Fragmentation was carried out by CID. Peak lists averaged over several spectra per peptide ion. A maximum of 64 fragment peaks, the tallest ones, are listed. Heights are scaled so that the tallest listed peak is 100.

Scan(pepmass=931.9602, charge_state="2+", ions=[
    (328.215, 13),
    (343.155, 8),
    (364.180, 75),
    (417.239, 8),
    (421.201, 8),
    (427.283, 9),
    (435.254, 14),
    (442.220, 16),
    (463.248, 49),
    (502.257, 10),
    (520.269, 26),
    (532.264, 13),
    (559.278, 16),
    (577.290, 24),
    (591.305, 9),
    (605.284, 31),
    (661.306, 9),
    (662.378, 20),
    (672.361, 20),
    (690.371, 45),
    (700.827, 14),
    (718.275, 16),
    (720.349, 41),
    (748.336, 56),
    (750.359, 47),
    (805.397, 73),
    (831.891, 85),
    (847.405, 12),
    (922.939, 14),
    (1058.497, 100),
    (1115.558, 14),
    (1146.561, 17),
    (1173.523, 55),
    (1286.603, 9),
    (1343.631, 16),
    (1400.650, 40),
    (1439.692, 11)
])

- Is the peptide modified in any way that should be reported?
  No.

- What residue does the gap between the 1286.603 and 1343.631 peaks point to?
  A gap of 57.028 fits glycine (G), residue mass 57.021.

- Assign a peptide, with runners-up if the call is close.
  TVYVGGLDPNVSEDELR
Match confidence: 0.99

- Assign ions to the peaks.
  417.239,y3
532.264,y4
661.306,y5
748.336,y6
847.405,y7
1058.497,y9
1173.523,y10
1286.603,y11
1343.631,y12
1400.650,y13
700.827,y13^2+
750.359,y14^2+
831.891,y15^2+
364.180,b3
463.248,b4
520.269,b5
577.290,b6
690.371,b7
805.397,b8
1115.558,b11
502.257,b5-H2O
559.278,b6-H2O
672.361,b7-H2O
435.254,a4
662.378,a7
922.939,p-H2O^2+
343.155,int(GGLD)

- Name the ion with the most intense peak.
  It is y9 at m/z 1058.497: the last 9 residues (PNVSEDELR), charge 1+.

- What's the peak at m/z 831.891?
  At m/z 831.891 the ion is y15^2+, which denotes the last 15 residues (YVGGLDPNVSEDELR), charge 2+.

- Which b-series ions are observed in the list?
  b3, b4, b5, b6, b7, b8 and b11.

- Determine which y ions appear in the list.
  y3, y4, y5, y6, y7, y9, y10, y11, y12, y13, y14 and y15.